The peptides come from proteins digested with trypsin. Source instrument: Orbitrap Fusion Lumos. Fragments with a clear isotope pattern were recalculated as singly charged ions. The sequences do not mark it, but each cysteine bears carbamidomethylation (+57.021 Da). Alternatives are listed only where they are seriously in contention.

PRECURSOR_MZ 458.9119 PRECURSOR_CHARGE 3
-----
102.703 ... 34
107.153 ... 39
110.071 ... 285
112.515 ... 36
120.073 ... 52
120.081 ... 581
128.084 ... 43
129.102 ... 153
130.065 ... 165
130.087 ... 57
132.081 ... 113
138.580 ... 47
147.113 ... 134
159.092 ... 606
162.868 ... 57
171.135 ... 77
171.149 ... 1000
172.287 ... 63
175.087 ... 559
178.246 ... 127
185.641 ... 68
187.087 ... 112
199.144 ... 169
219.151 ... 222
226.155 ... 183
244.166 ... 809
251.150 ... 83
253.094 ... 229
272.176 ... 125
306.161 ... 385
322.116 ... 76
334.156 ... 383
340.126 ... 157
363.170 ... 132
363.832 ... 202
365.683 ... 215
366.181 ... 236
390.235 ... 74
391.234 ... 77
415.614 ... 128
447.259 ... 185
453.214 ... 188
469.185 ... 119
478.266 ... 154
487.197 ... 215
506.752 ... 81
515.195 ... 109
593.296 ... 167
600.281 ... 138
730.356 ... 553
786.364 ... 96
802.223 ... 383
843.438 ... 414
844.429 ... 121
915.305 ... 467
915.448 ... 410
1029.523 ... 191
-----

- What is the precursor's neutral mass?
  Applying (m/z − 1.00728) × 3 yields 1373.714 Da.

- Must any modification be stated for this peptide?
  No, none.

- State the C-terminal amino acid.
  That is lysine (K).

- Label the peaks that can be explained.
  y1 (147.113); y2 (244.166); y3 (391.234); y4 (478.266); y5 (593.296); y6 (730.356); y6²⁺ (365.683); y7 (843.438); y8 (1029.523); b2 (199.144); y1-H2O (129.102); y1-NH3 (130.087); y2-H2O (226.155); y8-NH3²⁺ (506.752); a2 (171.149); internal LH (251.150); internal HD (253.094); internal FW-CO (306.161); internal HDS-H2O (322.116); internal FW (334.156); internal HDS (340.126); internal LHD (366.181); internal LHDS (453.214); internal HDSF (487.197); imm H (110.071); imm F (120.081); imm W (159.092)

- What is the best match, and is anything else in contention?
  VVFWLHDSFPK (0.99)

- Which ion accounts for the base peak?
  The peak at m/z 171.149 belongs to a2, i.e. the first 2 residues (VV), charge 1+, minus CO.

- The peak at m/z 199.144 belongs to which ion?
  m/z 199.144 = b2; the first 2 residues (VV), charge 1+.

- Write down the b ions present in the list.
  b2.

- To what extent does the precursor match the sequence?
  The expected m/z is 458.9117, making the error +0.5 ppm.